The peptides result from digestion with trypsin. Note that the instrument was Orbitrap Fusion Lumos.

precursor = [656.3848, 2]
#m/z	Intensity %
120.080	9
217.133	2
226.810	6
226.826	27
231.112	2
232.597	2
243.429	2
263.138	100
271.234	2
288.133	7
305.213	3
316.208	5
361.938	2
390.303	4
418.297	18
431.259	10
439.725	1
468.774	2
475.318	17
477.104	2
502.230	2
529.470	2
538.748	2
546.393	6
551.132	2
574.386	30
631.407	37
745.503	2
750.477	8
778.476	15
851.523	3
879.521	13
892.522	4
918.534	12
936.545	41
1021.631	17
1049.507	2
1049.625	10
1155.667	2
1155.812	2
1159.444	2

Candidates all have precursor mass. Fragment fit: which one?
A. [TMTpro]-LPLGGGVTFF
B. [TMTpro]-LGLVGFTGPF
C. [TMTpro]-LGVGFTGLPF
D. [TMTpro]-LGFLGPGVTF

C fits best. Tally of matched b and y ions: 1 for A, 4 for B, 9 for C and 2 for D.

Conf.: very high
Assigned peaks: 120.080 is Imm-F, 263.138 is y2, 305.213 is tag ion, 390.303 is a1, 418.297 is b1, 475.318 is b2, 546.393 is a3, 574.386 is b3, 631.407 is b4, 750.477 is a5, 778.476 is b5, 851.523 is a6, 879.521 is b6, 918.534 is b7-H2O, 936.545 is b7, 1021.631 is a8, 1049.625 is b8